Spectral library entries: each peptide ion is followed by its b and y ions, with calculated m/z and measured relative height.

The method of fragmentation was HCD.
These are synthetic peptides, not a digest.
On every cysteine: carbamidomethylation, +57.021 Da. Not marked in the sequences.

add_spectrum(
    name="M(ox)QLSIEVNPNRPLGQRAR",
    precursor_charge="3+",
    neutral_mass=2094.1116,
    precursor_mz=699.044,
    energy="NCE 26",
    mzs=[175.119, 276.101, 389.185, 399.241, 476.217, 534.313, 582.839, 639.861, 689.395, 718.344, 753.916, 797.474, 810.458, 853.974, 910.516, 925.489, 961.007, 974.545],
    intensities=[5, 37, 28, 4, 7, 2, 12, 17, 22, 3, 35, 2, 30, 100, 73, 2, 3, 5],
    ion=["y(1)", "b(2)", "b(3)", "y(7)++", "b(4)", "y(9)++", "y(10)++", "y(11)++", "y(12)++", "b(6)", "y(13)++", "y(7)", "y(14)++", "y(15)++", "y(16)++", "b(16)++", "b(17)++", "y(17)++"]
)

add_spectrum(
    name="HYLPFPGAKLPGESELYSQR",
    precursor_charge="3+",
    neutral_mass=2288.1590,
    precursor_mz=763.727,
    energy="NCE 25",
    mzs=[175.119, 301.130, 378.197, 390.210, 414.214, 506.274, 553.273, 562.816, 583.278, 611.343, 639.820, 658.335, 666.357, 704.375, 755.388, 795.400, 812.409, 812.412, 816.423, 882.432, 883.446, 889.957, 938.484, 950.486, 995.026, 1011.541, 1068.496, 1076.557, 1124.625, 1165.548, 1278.632],
    intensities=[7, 68, 9, 5, 48, 3, 7, 89, 47, 7, 19, 40, 7, 8, 33, 5, 11, 11, 32, 12, 29, 7, 93, 6, 45, 12, 10, 16, 7, 100, 9],
    ion=["y(1)", "b(2)", "b(6)++", "y(3)", "b(3)", "b(9)++", "y(4)", "b(10)++", "y(10)++", "b(11)++", "y(11)++", "b(5)", "y(5)", "b(13)++", "b(6)", "y(6)", "b(7)", "b(15)++", "y(15)++", "y(7)", "b(8)", "y(16)++", "y(17)++", "b(17)++", "y(18)++", "b(9)", "y(9)", "y(19)++", "b(10)", "y(10)", "y(11)"]
)

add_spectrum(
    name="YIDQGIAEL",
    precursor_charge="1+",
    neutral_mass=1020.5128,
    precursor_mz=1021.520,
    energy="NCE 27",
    mzs=[277.155, 332.182, 392.182, 520.240, 577.262, 630.346, 690.346, 745.373, 761.383, 890.425],
    intensities=[31, 6, 32, 24, 100, 13, 59, 8, 29, 32],
    ion=["b(2)", "y(3)", "b(3)", "b(4)", "b(5)", "y(6)", "b(6)", "y(7)", "b(7)", "b(8)"]
)

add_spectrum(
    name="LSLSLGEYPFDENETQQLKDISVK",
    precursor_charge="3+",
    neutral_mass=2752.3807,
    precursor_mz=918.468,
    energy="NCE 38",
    mzs=[147.113, 201.123, 246.181, 314.207, 333.213, 401.239, 446.297, 561.324, 580.338, 689.419, 701.880, 766.402, 802.503, 823.915, 897.449, 930.562, 945.976, 1027.507, 1058.620, 1159.668, 1288.711, 1402.754, 1531.796, 1646.823, 1793.892, 1890.944],
    intensities=[32, 100, 18, 7, 47, 15, 31, 25, 3, 24, 1, 3, 13, 3, 3, 6, 15, 3, 6, 11, 4, 7, 4, 5, 3, 5],
    ion=["y(1)", "b(2)", "y(2)", "b(3)", "y(3)", "b(4)", "y(4)", "y(5)", "y(10)++", "y(6)", "y(12)++", "y(13)++", "y(7)", "y(14)++", "y(15)++", "y(8)", "y(16)++", "y(17)++", "y(9)", "y(10)", "y(11)", "y(12)", "y(13)", "y(14)", "y(15)", "y(16)"]
)

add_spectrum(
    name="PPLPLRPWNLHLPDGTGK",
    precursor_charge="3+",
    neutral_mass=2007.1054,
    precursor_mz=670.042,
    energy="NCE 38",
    mzs=[147.113, 195.113, 204.134, 308.197, 344.187, 362.203, 477.230, 574.283, 592.851, 661.380, 687.367, 824.426, 850.965, 907.507, 956.034, 1184.694, 1334.685],
    intensities=[33, 11, 29, 12, 8, 48, 7, 100, 7, 20, 20, 6, 29, 6, 5, 6, 5],
    ion=["y(1)", "b(2)", "y(2)", "b(3)", "y(7)++", "y(4)", "y(5)", "y(6)", "b(10)++", "b(11)++", "y(7)", "y(8)", "y(15)++", "y(16)++", "y(17)++", "b(10)", "y(12)"]
)

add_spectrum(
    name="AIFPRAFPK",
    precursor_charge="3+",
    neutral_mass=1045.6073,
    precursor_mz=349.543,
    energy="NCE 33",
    mzs=[147.113, 185.128, 244.166, 358.216, 431.750, 618.372, 715.425, 862.493],
    intensities=[100, 12, 45, 23, 26, 8, 59, 8],
    ion=["y(1)", "b(2)", "y(2)", "y(6)++", "y(7)++", "y(5)", "y(6)", "y(7)"]
)

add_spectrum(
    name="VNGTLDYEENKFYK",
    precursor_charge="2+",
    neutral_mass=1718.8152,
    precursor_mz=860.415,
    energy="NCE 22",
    mzs=[136.074, 147.113, 214.119, 271.140, 310.176, 372.188, 457.245, 485.272, 600.299, 674.825, 699.382, 725.348, 753.859, 763.362, 787.362, 810.881, 828.425, 892.405, 957.468, 1021.447, 1120.531, 1235.558, 1263.585, 1348.642, 1410.654, 1449.690, 1506.711, 1573.717],
    intensities=[3, 23, 15, 7, 33, 12, 20, 10, 36, 9, 15, 19, 100, 7, 10, 75, 24, 13, 35, 7, 62, 61, 12, 36, 24, 6, 24, 18],
    ion=["Imm-Y", "y(1)", "b(2)", "b(3)", "y(2)", "b(4)", "y(3)", "b(5)", "b(6)", "y(10)++", "y(5)", "y(11)++", "y(12)++", "b(7)", "b(13)++", "y(13)++", "y(6)", "b(8)", "y(7)", "b(9)", "y(8)", "y(9)", "b(11)", "y(10)", "b(12)", "y(11)", "y(12)", "b(13)"]
)

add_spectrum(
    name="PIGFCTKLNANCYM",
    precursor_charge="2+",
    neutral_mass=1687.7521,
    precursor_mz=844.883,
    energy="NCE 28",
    mzs=[150.058, 211.144, 268.166, 313.122, 415.234, 473.152, 516.271, 551.789, 575.265, 587.195, 608.811, 676.312, 688.826, 770.358, 804.407, 885.359, 917.491, 1013.454, 1031.534, 1102.571, 1114.502, 1216.614, 1274.533, 1376.645, 1421.601, 1478.623, 1591.707],
    intensities=[17, 100, 70, 67, 38, 31, 4, 15, 24, 8, 13, 16, 40, 5, 31, 6, 27, 17, 20, 27, 15, 31, 25, 11, 10, 48, 5],
    ion=["y(1)", "b(2)", "b(3)", "y(2)", "b(4)", "y(3)", "b(9)++", "b(10)++", "b(5)", "y(4)", "b(11)++", "b(6)", "b(12)++", "b(13)++", "b(7)", "y(7)", "b(8)", "y(8)", "b(9)", "b(10)", "y(9)", "b(11)", "y(10)", "b(12)", "y(11)", "y(12)", "y(13)"]
)

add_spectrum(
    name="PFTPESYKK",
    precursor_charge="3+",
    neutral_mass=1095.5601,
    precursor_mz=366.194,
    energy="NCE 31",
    mzs=[147.113, 245.128, 263.155, 275.208, 346.176, 376.203, 426.727, 438.271, 443.229, 525.303, 654.346, 751.398],
    intensities=[47, 50, 24, 38, 100, 82, 16, 22, 7, 79, 31, 74],
    ion=["y(1)", "b(2)", "y(4)++", "y(2)", "b(3)", "y(6)++", "y(7)++", "y(3)", "b(4)", "y(4)", "y(5)", "y(6)"]
)